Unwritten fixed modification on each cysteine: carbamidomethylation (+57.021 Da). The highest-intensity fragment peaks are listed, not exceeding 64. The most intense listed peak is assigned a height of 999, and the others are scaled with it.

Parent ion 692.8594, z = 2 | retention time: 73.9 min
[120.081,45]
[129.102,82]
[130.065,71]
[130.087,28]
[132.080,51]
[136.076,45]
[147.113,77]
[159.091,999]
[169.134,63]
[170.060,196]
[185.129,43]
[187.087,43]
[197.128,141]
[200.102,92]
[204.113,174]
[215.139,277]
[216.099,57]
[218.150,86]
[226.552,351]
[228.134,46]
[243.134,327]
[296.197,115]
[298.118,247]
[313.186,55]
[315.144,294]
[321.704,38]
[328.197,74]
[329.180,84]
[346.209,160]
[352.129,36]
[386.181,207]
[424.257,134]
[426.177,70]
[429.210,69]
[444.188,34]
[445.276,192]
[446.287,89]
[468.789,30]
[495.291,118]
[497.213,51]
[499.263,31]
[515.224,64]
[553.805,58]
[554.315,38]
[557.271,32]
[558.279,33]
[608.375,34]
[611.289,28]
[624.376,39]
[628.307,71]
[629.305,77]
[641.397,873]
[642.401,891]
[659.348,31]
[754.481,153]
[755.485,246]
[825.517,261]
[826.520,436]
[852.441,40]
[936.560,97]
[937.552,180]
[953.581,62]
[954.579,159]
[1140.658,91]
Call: no peptide assigned
Observed mass: 1383.704 Da

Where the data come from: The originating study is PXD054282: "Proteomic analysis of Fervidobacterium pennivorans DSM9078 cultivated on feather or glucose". The sample material stems from Fervidobacterium pennivorans DSM 9078. Sample conditions: strain: DSM 9078; genome: CP003260. The digest was prepared with trypsin. Which instrument? Orbitrap Exploris 480.